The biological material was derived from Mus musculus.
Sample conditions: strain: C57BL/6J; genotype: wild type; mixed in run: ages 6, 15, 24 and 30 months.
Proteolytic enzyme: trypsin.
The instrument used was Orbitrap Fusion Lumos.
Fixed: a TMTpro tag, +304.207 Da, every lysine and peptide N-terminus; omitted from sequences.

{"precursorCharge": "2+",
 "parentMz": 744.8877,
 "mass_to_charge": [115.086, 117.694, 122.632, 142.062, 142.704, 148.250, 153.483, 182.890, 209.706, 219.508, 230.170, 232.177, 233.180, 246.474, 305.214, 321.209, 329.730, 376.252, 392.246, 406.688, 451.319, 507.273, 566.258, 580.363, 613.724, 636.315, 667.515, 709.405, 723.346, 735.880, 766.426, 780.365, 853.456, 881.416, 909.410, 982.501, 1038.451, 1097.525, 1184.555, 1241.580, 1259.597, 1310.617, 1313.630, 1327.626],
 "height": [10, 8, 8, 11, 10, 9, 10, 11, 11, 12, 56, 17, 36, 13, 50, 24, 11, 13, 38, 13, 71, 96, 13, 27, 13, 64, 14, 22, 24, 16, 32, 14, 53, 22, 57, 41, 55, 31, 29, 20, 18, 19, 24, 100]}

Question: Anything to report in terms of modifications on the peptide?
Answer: No, none.

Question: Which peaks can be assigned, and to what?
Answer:
451.319 → y1 +K
580.363 → y2 +E
709.405 → y3 +E
766.426 → y4 +G
853.456 → y5 +S
982.501 → y6 +E
1097.525 → y7 +D
392.246 → b1 +S
507.273 → b2 +D
636.315 → b3 +E
723.346 → b4 +S
780.365 → b5 +G
909.410 → b6 +E
1038.451 → b7 +E
881.416 → a6
735.880 → parent-18(2+)
305.214 → whole tag

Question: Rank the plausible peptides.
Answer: SDESGEEK [99%]

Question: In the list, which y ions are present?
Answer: y1, y2, y3, y4, y5, y6 and y7.

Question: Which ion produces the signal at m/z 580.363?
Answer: The identity of the m/z 580.363 peak is y2: the last 2 residues (EK), charge 1+.